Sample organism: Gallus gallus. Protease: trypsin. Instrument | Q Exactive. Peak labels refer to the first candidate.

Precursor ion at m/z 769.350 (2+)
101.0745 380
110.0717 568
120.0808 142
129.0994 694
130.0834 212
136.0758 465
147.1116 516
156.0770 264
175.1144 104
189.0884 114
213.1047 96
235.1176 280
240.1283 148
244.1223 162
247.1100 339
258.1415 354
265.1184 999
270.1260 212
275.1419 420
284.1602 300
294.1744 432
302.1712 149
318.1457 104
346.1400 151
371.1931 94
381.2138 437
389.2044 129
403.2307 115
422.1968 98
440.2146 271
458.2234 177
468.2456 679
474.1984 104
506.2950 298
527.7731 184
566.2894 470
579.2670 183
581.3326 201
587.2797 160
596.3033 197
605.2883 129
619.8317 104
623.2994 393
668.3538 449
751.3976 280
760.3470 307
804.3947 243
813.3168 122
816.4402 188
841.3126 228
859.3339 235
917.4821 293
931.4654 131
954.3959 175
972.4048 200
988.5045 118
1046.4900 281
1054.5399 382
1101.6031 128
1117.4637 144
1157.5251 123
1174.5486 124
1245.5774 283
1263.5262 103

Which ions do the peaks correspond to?
147.1116 (y1 +K); 403.2307 (y3 +QQ); 566.2894 (y4 +Y); 816.4402 (y6 +HI); 931.4654 (y7 +D); 1046.4900 (y8 +D); 1174.5486 (y9 +Q); 1245.5774 (y10 +A); 623.2994 (y10++); 859.3339 (b7); 972.4048 (b8 +I); 1263.5262 (b10 +YQ); 258.1415 (y2-NH3); 1157.5251 (y9-NH3); 579.2670 (y9-NH3++); 346.1400 (b3-H2O); 474.1984 (b4-H2O); 841.3126 (b7-H2O); 954.3959 (b8-H2O); 1117.4637 (b9-H2O); 265.1184 (a2); 760.3470 (precursor-H2O++); 110.0717 (imm(H)); 136.0758 (imm(Y))

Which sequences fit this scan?
EYAQDDHIYQQK
ID confidence: 0.99
Runners-up: none found

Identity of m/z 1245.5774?
At m/z 1245.5774: y10, corresponding to the last 10 residues (AQDDHIYQQK), charge 1+.

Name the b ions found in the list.
b7, b8 and b10.

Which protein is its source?
ubiquitinyl hydrolase 1 (OTUB1, A0A8V0X5G9), residues 131 to 142.